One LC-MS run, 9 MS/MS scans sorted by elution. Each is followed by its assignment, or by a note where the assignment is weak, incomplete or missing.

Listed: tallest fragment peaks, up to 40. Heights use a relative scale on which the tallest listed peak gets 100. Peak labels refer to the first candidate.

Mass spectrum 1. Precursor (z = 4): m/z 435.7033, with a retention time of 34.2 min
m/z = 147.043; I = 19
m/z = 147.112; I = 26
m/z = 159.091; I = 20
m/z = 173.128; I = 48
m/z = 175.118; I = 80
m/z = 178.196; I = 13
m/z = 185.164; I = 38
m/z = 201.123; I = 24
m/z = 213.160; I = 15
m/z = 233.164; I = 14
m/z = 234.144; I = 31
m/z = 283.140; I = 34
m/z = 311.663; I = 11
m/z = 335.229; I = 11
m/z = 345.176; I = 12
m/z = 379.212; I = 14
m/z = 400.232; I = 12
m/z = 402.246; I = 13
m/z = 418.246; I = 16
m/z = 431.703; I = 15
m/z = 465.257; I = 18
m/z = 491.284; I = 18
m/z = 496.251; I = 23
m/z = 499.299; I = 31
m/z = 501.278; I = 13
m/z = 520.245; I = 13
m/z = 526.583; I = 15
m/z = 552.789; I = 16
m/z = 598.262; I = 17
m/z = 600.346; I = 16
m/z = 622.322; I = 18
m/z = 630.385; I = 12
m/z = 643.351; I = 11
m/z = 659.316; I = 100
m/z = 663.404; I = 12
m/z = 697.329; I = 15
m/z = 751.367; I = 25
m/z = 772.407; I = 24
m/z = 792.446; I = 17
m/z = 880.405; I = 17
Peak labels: 283.140 internal-D[-18.0106]GK | 234.144 y2 | 147.112 y1 | 751.367 y6 | 159.091 imm. W | 491.284 y4 | 622.322 y5 | 880.405 y7 | 431.703 y7-18^2 | 345.176 y3-18 | 311.663 y5^2
Suggested sequence: YD[-18.0106]GKWEVEEMKESK
Chance of being right: 0.30
Lower-ranked matches: YDGKWE[-18.0106]VEEMKESK (0.05)
Same sequence; the site is what is uncertain.
Measured neutral mass: 1738.784 Da

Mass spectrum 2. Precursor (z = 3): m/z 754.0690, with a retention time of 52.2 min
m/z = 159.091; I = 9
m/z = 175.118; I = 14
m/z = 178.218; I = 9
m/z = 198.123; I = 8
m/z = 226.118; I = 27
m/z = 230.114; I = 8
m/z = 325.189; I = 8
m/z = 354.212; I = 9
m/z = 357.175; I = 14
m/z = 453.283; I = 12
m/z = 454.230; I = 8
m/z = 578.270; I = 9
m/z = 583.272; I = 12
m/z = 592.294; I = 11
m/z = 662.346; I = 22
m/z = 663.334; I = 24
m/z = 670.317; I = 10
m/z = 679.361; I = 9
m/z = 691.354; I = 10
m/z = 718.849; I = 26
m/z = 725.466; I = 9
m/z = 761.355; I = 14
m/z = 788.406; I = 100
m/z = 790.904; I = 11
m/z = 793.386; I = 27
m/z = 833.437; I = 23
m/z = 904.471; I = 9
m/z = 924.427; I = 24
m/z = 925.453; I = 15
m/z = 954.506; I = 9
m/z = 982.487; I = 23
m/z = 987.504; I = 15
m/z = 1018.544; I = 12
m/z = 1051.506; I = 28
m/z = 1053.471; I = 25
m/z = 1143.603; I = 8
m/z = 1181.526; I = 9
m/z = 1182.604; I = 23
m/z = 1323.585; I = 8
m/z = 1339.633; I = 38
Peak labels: 788.406 y8 | 226.118 b2 | 982.487 y10 | 1182.604 y12 | 175.118 y1 | 453.283 b4 | 790.904 y17^2 | 691.354 y7 | 578.270 y6 | 904.471 y19^2 | 354.212 b3 | 454.230 y9-18^2 | 198.123 a2
Suggested sequence: PQKVNINGGAVSLGHPIGMSGAR
Chance of being right: 0.99
Precursor mass error: -2.4 ppm
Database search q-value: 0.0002
Measured neutral mass: 2259.185 Da
Specificity: one end was not made by the enzyme

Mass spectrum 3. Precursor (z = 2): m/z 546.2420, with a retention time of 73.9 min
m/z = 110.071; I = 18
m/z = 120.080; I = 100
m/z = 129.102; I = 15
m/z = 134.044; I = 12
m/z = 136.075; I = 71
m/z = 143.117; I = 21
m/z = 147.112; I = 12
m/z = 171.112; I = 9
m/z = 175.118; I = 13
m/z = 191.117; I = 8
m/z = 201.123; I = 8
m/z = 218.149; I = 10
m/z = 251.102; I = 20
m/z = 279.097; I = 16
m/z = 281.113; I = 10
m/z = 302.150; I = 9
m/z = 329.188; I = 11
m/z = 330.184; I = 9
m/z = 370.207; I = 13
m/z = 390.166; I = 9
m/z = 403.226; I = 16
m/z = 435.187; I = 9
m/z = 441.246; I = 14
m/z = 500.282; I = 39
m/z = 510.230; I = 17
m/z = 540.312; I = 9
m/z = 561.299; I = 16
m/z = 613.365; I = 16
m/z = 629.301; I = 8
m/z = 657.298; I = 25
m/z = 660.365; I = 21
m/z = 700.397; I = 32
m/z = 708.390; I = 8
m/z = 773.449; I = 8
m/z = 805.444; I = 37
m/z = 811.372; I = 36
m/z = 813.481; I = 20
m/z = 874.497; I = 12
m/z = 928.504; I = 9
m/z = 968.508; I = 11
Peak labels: 120.080 imm. F | 811.372 b8 | 657.298 b6 | 110.071 imm. H | 510.230 b5 | 134.044 y1 | 281.113 y2 | 435.187 y4 | 302.150 internal-FPG | 629.301 a6
Suggested sequence: GSIHDFPGFD
Chance of being right: 0.70
Measured neutral mass: 1090.469 Da

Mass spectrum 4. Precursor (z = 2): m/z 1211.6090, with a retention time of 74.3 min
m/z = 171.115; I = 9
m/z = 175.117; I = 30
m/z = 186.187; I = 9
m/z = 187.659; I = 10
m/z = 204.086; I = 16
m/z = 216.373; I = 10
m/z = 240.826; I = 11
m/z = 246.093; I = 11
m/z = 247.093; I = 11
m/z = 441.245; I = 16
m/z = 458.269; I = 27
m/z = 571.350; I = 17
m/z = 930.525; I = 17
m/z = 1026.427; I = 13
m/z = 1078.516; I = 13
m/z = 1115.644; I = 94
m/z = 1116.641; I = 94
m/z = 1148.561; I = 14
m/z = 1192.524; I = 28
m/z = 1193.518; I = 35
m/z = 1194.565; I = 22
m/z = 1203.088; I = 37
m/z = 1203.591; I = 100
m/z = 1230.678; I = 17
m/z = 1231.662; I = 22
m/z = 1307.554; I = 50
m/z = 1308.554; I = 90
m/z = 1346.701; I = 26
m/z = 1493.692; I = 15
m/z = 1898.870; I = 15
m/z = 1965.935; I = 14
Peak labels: 1203.591 precursor-17^2 isotope | 1115.644 y10 | 1116.641 y10 isotope | 1307.554 b12 | 1203.088 precursor-17^2 | 1193.518 b11 isotope | 175.117 y1 | 1192.524 b11 | 458.269 y4 | 571.350 y5 | 1230.678 y11 | 930.525 y8 | 441.245 y4-17 | 246.093 b2
Suggested sequence: MNLGVGAYRDDN[+0.9840]GKPYVLPSVR
Chance of being right: 0.40
Measured neutral mass: 2421.203 Da

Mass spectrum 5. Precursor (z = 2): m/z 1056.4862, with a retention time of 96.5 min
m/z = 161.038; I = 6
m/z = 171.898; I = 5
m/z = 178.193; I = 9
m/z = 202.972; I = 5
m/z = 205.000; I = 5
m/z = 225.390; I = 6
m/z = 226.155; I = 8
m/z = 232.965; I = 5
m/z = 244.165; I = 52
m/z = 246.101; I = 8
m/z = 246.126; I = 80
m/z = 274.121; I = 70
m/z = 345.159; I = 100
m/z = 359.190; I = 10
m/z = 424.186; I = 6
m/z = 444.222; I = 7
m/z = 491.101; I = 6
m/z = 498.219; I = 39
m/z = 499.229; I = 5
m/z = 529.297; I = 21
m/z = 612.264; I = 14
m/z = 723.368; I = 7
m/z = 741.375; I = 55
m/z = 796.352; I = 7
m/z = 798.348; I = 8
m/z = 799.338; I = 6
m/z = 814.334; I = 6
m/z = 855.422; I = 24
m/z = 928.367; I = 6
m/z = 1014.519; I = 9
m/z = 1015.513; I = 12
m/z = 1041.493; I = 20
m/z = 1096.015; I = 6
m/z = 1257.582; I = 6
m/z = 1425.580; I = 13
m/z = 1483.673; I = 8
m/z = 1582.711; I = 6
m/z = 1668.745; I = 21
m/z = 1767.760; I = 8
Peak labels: 345.159 b3 | 246.126 a2 | 274.121 b2 | 741.375 y7 | 244.165 y2 | 498.219 internal-PDGID | 855.422 y8 | 529.297 y5 | 1668.745 y16 | 1041.493 y9 | 359.190 y3 | 226.155 y2-18 | 444.222 b4 | 723.368 y7-18 | 814.334 b8
Suggested sequence: C[+57.0215]IAVGESD[-18.0106]GSIWNPDGIDPK
Chance of being right: 0.50
Lower-ranked matches: C[+57.0215]IAVGES[-18.0106]DGSIWNPDGIDPK (0.15); C[+57.0215]IAVGESDGS[-18.0106]IWNPDGIDPK (0.10); C[+57.0215]IAVGE[-18.0106]SDGSIWNPDGIDPK (0.10)
Same sequence; the site is what is uncertain.
Measured neutral mass: 2110.958 Da

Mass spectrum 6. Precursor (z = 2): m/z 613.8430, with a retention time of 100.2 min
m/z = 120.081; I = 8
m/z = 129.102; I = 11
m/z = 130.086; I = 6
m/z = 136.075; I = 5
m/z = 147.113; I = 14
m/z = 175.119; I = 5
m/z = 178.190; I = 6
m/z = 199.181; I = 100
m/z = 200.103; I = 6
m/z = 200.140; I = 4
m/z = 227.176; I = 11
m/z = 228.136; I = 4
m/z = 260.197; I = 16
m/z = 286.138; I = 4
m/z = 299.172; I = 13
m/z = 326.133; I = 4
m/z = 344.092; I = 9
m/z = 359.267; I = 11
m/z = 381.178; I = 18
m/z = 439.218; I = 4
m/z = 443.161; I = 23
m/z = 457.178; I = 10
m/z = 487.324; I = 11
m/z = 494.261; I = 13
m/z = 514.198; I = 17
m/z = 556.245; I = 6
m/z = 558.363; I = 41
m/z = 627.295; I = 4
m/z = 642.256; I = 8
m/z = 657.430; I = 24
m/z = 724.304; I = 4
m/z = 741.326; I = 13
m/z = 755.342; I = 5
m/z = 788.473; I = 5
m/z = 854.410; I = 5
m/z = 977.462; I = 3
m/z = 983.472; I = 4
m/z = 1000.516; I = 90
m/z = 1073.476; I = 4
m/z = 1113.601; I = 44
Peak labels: 199.181 a2 | 1000.516 y9 | 1113.601 y10 | 558.363 y5 | 657.430 y6 | 443.161 internal-D[-18.0106]DMV | 260.197 y2 | 147.113 y1 | 299.172 internal-VAQ | 359.267 y3 | 227.176 b2 | 487.324 y4 | 129.102 y1-18 | 457.178 internal-ID[-18.0106]DM | 344.092 internal-D[-18.0106]DM | 200.103 internal-AQ | 130.086 y1-17 | 788.473 y7 | 228.136 internal-QV | 439.218 b4 | 200.140 internal-QV-28 | 326.133 internal-ID[-18.0106]D
Suggested sequence: LID[-18.0106]DMVAQVLK
Chance of being right: 0.45
Lower-ranked matches: LIDD[-18.0106]MVAQVLK (0.45)
Same sequence; the site is what is uncertain.
Measured neutral mass: 1225.671 Da

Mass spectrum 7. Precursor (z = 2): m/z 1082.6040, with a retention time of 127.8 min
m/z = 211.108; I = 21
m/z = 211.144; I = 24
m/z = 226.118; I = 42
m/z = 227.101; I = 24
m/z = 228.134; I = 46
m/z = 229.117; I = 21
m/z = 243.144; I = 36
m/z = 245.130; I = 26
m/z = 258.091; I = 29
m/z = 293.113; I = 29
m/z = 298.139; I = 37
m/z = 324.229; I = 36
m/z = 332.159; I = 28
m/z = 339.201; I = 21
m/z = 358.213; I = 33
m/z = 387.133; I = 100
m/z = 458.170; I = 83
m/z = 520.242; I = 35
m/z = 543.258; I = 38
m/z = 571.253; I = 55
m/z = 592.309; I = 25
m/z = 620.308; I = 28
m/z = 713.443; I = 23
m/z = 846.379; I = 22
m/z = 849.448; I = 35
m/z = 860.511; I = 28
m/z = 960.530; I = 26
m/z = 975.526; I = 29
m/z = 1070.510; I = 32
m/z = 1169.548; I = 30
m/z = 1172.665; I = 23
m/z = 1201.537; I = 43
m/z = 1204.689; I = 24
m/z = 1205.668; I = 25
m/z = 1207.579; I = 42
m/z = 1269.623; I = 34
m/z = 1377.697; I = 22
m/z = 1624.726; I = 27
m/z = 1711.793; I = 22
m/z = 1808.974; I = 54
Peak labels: 1808.974 y15 | 228.134 b2 | 324.229 internal-PLI | 520.242 y4-18 | 358.213 internal-PFL | 975.526 b8 | 860.511 b7 | 620.308 internal-PFLFD | 960.530 y8 | 1204.689 b10 | 713.443 b6 | 1172.665 y10-17 | 339.201 b3-17 | 211.108 b2-17 | 229.117 y2-18
Suggested sequence: LNKPFLFDTKPLIVQYEV
Chance of being right: 0.90
Precursor mass error: -2.1 ppm
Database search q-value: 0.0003
Measured neutral mass: 2163.193 Da
Specificity: one end was not made by the enzyme

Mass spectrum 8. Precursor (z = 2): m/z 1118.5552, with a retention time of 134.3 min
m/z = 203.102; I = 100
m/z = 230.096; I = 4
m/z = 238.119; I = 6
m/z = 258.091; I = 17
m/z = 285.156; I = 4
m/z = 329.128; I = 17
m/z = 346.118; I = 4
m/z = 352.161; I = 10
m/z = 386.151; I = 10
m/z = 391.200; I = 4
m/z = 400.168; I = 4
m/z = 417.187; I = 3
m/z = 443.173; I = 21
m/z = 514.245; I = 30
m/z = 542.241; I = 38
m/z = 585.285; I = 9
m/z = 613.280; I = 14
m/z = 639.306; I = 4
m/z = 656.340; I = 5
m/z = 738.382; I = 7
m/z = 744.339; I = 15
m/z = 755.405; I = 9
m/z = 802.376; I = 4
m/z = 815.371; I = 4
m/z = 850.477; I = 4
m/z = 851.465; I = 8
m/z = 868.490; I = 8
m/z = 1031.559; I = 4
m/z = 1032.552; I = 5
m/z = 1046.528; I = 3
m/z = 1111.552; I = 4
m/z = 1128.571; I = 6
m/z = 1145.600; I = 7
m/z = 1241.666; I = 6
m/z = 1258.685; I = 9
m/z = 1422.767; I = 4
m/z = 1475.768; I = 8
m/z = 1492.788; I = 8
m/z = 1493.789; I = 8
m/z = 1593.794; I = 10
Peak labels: 203.102 y2 | 542.241 internal-PC[+57.0215]AGGV | 443.173 internal-PC[+57.0215]AGG | 329.128 internal-APC[+57.0215] | 258.091 internal-PC[+57.0215] | 744.339 y8 | 386.151 internal-PC[+57.0215]AG | 755.405 b8 | 1258.685 b12 | 1493.789 b14 isotope | 1492.788 b14 | 868.490 b9 | 1475.768 b14-17 | 851.465 b9-17 | 738.382 b8-17 | 1145.600 b11 | 1128.571 b11-17 | 1241.666 b12-17 | 230.096 internal-PC[+57.0215]-28 | 815.371 y9 | 1031.559 b10 | 346.118 internal-C[+57.0215]AGG | 400.168 internal-APC[+57.0215]A | 285.156 internal-GLN | 391.200 internal-NIY | 850.477 b9-18
Suggested sequence: IVGNSGLNIYNLYAPC[+57.0215]AGGVPS
Chance of being right: 0.90
Precursor mass error: -1.6 ppm
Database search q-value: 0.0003
Measured neutral mass: 2235.096 Da
Specificity: one end was not made by the enzyme

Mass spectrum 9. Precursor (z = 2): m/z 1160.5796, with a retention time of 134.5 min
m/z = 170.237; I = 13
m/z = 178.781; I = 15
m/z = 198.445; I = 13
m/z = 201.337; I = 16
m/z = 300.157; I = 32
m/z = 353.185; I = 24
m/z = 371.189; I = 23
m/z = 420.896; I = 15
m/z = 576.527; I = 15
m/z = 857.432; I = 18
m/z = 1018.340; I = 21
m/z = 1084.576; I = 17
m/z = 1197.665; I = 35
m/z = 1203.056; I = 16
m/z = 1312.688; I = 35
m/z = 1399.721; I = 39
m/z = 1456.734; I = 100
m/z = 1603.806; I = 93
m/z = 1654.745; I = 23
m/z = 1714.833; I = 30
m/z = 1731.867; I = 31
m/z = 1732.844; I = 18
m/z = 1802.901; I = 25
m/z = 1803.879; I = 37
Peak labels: 1456.734 y14 | 1603.806 y15 | 1399.721 y13 | 1197.665 y11 | 1312.688 y12 | 300.157 b3 | 1731.867 y16 | 1714.833 y16-17 | 1802.901 y17 | 353.185 b4-18 | 371.189 b4 | 857.432 y16-18^2 | 1084.576 y10
Suggested sequence: EVAAFAQFGSDLD[-18.0106]AATQQLLSR
Chance of being right: 0.20
Lower-ranked matches: EVAAFAQFGSDLDAAT[-18.0106]QQLLSR (0.10); EVAAFAQFGSDLDAATQQLLS[-18.0106]R (0.05)
Same sequence; the site is what is uncertain.
Measured neutral mass: 2319.145 Da

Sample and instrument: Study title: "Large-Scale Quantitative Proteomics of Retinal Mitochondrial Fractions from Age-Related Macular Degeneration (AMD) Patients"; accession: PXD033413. The sample material stems from Homo sapiens. The protease here was trypsin. Note that the instrument was Orbitrap Fusion Lumos.